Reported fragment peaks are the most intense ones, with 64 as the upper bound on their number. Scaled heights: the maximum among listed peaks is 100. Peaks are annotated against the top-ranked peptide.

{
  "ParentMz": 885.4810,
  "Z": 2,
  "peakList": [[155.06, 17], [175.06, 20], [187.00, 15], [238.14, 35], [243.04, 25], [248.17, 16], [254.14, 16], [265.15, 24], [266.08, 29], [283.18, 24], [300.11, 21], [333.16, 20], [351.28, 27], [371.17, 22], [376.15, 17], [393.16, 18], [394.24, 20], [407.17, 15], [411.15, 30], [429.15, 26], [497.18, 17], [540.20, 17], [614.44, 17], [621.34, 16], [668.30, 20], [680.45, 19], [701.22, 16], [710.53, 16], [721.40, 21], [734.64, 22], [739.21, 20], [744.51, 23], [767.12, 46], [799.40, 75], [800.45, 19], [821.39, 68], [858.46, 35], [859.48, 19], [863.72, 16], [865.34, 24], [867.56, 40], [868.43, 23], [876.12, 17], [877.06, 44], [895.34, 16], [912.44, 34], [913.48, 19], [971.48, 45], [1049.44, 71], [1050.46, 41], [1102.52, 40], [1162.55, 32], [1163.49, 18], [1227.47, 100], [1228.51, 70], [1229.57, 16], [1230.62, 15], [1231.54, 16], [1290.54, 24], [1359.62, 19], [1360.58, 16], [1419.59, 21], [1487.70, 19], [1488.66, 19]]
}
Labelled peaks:
  155.06 y1
  238.14 b2
  265.15 y2-18
  266.08 y2-17
  283.18 y2
  333.16 b3-18
  351.28 b3
  393.16 y3-18
  394.24 y3-17
  411.15 y3
  540.20 y4
  668.30 y5
  680.45 b11^2+
  710.53 y11^2+
  721.40 b6
  744.51 b12^2+
  767.12 y12^2+
  799.40 y6
  800.45 y6 13C
  858.46 b7
  859.48 b7 13C
  912.44 y7
  913.48 y7 13C
  971.48 b8
  1049.44 y8
  1050.46 y8 13C
  1102.52 b9
  1162.55 y9
  1163.49 y9 13C
  1290.54 y10
  1359.62 b11
  1360.58 b11 13C
  1419.59 y11
  1487.70 b12
  1488.66 b12 13C
Leading candidate: TK(+8)LEQLHIMQEQQK(+8), 0.99
Theoretical neutral mass: 1768.9477 Da
Matched intensity: 56%
Cleavages seen: 12 of 13
Source protein: SCY1-like protein 2 (SCYL2, Q6P3W7)
Location: 608-621
Observed mass: 1768.947 Da
Stretches of unproven order: T1-K2

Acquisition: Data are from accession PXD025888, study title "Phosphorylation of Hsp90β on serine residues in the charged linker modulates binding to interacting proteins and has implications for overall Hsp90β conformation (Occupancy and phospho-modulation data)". The sample derives from Homo sapiens. The peptides were measured on Orbitrap Fusion. Fragments were measured at unit resolution, so match them within 0.5 m/z.